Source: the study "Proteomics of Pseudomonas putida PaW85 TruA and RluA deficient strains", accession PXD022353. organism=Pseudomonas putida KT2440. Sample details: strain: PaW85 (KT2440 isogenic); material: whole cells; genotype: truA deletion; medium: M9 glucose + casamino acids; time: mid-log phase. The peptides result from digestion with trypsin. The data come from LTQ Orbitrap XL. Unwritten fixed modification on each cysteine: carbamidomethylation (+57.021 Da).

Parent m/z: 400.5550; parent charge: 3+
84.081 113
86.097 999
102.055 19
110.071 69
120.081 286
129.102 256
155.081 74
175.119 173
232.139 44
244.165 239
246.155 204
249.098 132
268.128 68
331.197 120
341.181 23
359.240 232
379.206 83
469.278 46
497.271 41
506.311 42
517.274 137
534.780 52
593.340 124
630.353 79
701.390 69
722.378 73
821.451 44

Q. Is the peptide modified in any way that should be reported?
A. No, none.

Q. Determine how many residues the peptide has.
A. A total of 10 residues.

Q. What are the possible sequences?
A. IQHVESFLAR 99%

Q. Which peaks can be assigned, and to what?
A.
ion	m/z
immonium L/I	86.097
immonium E	102.055
immonium H	110.071
immonium F	120.081
y1+	175.119
y2+	246.155
y3+	359.240
b3+	379.206
y4+	506.311
y9-H2O++	534.780
y5+	593.340
y6+	722.378
y7+	821.451

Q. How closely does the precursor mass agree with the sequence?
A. Error -2.2 ppm vs. calculated m/z 400.5559.